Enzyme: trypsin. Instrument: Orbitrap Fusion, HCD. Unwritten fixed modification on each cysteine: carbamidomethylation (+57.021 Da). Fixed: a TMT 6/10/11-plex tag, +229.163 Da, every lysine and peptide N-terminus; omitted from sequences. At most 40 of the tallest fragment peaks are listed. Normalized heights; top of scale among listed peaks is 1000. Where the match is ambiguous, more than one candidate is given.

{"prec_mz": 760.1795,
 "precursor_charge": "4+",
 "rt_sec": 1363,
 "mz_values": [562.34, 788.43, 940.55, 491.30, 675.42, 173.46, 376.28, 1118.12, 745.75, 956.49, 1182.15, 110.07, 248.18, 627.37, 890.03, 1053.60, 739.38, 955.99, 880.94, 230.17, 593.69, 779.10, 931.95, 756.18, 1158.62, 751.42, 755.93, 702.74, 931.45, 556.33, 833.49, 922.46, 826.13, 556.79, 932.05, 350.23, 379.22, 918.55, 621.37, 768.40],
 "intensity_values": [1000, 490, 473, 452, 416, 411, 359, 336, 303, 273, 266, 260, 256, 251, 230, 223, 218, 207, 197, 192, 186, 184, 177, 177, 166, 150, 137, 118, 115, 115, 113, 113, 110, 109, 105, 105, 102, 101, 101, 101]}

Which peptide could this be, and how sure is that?
1. RLEEPEEPKVLTPEEQLADK 0.99

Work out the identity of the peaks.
{"562.34": "y3+", "788.43": "b16+++", "940.55": "b12++", "491.30": "y2+", "675.42": "y4+", "376.28": "y1+", "1118.12": "b15++", "745.75": "b15+++", "1182.15": "b16++", "627.37": "b12+++", "890.03": "b11++", "1053.60": "b14++", "230.17": "whole tag", "593.69": "b11+++", "756.18": "precursor-NH3++++ iso1", "1158.62": "y8+", "755.93": "precursor-NH3++++", "702.74": "b14+++", "833.49": "b10++", "826.13": "b17+++", "556.79": "b7++", "379.22": "b4++"}

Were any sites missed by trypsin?
2 altogether: after R1 and K9.